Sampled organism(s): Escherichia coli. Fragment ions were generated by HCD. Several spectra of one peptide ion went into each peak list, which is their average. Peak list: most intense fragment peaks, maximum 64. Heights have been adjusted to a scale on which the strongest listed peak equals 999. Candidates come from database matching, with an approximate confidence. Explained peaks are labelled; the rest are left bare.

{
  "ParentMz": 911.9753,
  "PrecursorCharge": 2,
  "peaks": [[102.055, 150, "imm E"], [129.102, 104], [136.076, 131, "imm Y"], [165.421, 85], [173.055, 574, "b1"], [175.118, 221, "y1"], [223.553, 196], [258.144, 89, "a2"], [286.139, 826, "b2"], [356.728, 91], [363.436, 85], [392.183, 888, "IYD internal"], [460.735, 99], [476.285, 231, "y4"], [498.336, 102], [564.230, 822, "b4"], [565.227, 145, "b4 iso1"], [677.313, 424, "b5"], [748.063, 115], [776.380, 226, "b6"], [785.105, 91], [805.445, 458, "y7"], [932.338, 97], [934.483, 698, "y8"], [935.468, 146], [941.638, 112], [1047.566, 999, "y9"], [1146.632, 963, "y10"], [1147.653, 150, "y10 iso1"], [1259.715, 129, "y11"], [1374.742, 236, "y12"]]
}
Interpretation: (+43.01)-EIYDIVLESLETSLR [0.99]
Molecular formula: C80H131N19O29
Share of listed intensity explained: 86%
Protein match: Xaa-Pro aminopeptidase (pepP, P15034)
Position in protein: 289-303
Species: Escherichia coli
Order taken from the database: S9-E11, T12-L14